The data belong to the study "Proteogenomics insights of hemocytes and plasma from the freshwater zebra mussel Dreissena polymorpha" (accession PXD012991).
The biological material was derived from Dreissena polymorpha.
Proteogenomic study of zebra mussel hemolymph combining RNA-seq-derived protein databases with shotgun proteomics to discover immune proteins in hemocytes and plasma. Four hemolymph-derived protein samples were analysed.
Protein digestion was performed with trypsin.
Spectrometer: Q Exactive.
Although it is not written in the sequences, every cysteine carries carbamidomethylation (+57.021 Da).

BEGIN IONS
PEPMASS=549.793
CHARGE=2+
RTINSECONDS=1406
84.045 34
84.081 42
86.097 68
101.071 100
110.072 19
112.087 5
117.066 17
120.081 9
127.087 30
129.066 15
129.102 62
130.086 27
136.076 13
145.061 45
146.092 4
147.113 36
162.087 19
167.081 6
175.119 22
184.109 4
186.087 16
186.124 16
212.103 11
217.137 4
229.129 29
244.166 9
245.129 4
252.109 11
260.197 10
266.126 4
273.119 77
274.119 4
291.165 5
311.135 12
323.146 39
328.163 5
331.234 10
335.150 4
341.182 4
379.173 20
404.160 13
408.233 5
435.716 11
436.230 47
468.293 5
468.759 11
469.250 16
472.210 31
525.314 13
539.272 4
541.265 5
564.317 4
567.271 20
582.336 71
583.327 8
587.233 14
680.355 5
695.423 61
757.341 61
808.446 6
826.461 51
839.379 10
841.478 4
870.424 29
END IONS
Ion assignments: 84.05 immonium Q-NH3, 84.08 immonium K-NH3, 86.10 immonium L/I, 101.07 immonium Q, 110.07 immonium H, 117.07 a2, 129.10 y1-H2O, 130.09 y1-NH3, 145.06 b2, 147.11 y1, 186.09 internal-GQ, 252.11 internal-GGH, 260.20 y2, 266.13 internal-GHA, 273.12 b3, 323.15 internal-GGHA, 331.23 y3, 404.16 b4, 468.29 y4, 469.25 y9-NH3^2, 525.31 y5, 582.34 y6, 695.42 y7, 826.46 y8, 839.38 b9
Best hit: SGQMLGGHAIK - 90%
Calculated monoisotopic mass: 1097.5652 Da
Bonds covered: 9 of 10
Stretches of unproven order: S1-G2